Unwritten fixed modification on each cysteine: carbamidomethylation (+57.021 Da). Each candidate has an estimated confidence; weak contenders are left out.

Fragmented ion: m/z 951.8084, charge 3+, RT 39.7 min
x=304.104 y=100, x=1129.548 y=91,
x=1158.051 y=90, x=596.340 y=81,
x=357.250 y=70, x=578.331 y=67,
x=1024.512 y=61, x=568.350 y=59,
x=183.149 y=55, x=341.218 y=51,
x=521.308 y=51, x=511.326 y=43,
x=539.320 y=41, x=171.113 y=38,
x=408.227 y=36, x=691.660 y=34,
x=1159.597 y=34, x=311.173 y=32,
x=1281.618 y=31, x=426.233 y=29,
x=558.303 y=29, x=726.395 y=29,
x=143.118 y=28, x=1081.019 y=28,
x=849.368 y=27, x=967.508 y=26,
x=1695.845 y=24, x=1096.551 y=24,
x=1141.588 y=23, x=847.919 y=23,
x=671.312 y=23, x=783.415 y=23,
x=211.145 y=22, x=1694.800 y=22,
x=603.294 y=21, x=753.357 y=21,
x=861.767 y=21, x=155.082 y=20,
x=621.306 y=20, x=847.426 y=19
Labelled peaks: y6 558.30, y8 +PA 726.40, y9 +G 783.42, y11 +PS 967.51, y12 +G 1024.51, y15 +GEA 1281.62, y19 1694.80, y19²⁺ 847.92, y25²⁺ 1081.02, y26²⁺ +P 1129.55, y27²⁺ +G 1158.05, b2 +GL 171.11, b5 +TGP 426.23, b6 +I 539.32, b7 +G 596.34, b14 1159.60, b4-H2O 311.17, b5-H2O 408.23, b6-H2O 521.31, b7-H2O 578.33, b14-H2O 1141.59, a2 143.12, a6 511.33, internal-GP 155.08, internal-PI-CO 183.15, internal-PI 211.15
Candidate sequences: {"GLTGPIGPP(ox)GPAGAP(ox)GDKGEAGPSGPAGPTGAR": "long shot"}
Neutral mass: 2852.403 Da

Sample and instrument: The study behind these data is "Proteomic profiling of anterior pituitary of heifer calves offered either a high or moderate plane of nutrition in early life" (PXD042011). Species sampled: Bos taurus. Recorded for this sample: material: anterior pituitary; time: 21 weeks of age. Proteins were proteolysed with trypsin. These are HCD spectra acquired on Q Exactive HF.